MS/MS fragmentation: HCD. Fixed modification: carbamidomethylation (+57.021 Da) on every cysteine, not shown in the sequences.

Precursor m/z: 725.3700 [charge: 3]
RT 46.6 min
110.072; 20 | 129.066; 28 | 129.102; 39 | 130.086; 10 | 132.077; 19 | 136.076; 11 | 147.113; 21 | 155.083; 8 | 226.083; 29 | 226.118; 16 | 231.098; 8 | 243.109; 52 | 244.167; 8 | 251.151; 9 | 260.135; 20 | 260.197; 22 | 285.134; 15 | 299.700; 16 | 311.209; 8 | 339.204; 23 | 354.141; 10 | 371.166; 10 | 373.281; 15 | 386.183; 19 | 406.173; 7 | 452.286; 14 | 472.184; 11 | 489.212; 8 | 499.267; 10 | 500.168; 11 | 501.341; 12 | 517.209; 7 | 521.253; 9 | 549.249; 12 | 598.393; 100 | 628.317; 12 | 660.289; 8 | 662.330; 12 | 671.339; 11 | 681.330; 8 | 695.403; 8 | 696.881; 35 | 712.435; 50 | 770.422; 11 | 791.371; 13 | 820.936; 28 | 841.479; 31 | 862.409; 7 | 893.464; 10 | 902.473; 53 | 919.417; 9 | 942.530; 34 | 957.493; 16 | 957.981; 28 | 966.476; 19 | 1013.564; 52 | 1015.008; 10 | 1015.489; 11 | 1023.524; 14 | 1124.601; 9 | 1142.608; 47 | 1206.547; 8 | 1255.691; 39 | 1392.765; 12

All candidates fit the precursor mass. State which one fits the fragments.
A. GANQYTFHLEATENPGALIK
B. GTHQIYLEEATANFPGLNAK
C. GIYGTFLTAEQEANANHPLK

Option A: GANQYTFHLEATENPGALIK. b and y ions with a match: 20 for A, 2 for B and 2 for C.

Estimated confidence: confident, 99%
Peak identities:
Imm-H 110.072
b2 129.066
y1-H2O 129.102
y1-NH3 130.086
Imm-Y 136.076
y1 147.113
internal PG 155.083
b3-NH3 226.083
internal PGA 226.118
internal TE 231.098
b3 243.109
internal HL 251.151
y2 260.197
internal FH 285.134
y6²⁺ 299.700
internal PGAL 339.204
b4-NH3 354.141
b4 371.166
y3 373.281
internal TFH 386.183
internal NQY 406.173
internal PGALI 452.286
internal TFHL 499.267
y5 501.341
b5-NH3 517.209
internal YTFH 549.249
y6 598.393
y7-NH3 695.403
y13²⁺ 696.881
y7 712.435
y15²⁺ 820.936
y8 841.479
y16-H2O²⁺ 893.464
y16²⁺ 902.473
b8 919.417
y9 942.530
y17-H2O²⁺ 957.493
y17-NH3²⁺ 957.981
y10 1013.564
y18-NH3²⁺ 1015.008
y18²⁺ 1023.524
y11-H2O 1124.601
y11 1142.608
y12 1255.691